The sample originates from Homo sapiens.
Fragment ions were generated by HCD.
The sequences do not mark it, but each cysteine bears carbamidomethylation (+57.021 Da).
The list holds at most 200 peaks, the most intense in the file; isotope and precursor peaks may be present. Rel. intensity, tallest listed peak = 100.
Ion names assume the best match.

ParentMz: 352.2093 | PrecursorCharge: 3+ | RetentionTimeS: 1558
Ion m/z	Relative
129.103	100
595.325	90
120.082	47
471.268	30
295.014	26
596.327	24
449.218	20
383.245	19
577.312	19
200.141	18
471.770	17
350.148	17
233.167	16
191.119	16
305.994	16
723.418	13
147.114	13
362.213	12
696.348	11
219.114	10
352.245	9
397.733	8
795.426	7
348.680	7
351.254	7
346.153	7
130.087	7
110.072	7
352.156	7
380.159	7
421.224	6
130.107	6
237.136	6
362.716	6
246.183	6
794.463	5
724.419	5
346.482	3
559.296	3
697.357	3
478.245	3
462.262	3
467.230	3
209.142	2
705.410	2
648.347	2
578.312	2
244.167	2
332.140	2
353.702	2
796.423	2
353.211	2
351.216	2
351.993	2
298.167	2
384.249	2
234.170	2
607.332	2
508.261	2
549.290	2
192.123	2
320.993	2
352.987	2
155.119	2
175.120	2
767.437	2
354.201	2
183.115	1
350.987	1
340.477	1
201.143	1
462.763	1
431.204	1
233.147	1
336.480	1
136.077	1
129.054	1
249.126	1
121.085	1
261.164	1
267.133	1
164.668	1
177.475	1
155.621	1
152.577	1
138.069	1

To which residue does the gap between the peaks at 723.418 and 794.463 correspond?
The difference is 71.045, which corresponds to alanine (A), residue mass 71.037.

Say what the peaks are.
147.114: y1 +K; 246.183: y2 +V; 383.245: y3 +H; 595.325: y5 +PD; 298.167: y5^2; 723.418: y6 +K; 362.213: y6^2; 794.463: y7 +A; 397.733: y7^2; 471.268: y8^2 +F; 261.164: b2 +IF; 129.103: y1-H2O; 130.087: y1-NH3; 577.312: y5-H2O; 705.410: y6-H2O; 462.262: y8-H2O^2; 233.167: a2; 191.119: FA-CO internal; 200.141: AK internal; 209.142: HV-CO internal; 219.114: FA internal; 237.136: HV internal; 350.148: PDH internal; 449.218: PDHV internal; 478.245: KPDH internal; 110.072: imm H; 120.082: imm F; 121.085: imm F isotope; 130.107: y1-H2O isotope; 192.123: FA-CO internal isotope; 201.143: AK internal isotope; 234.170: a2 isotope; 362.716: y6^2 isotope; 384.249: y3 isotope; 462.763: y8-H2O^2 isotope; 471.770: y8^2 isotope; 578.312: y5-H2O isotope; 596.327: y5 isotope; 724.419: y6 isotope

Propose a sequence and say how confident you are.
IFAKPDHVK (prob. 99%)

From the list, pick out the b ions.
b2.

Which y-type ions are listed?
y1, y2, y3, y5, y6, y7 and y8.

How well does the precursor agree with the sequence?
Taking 352.2063 as the calculated m/z, the error equals +8.5 ppm.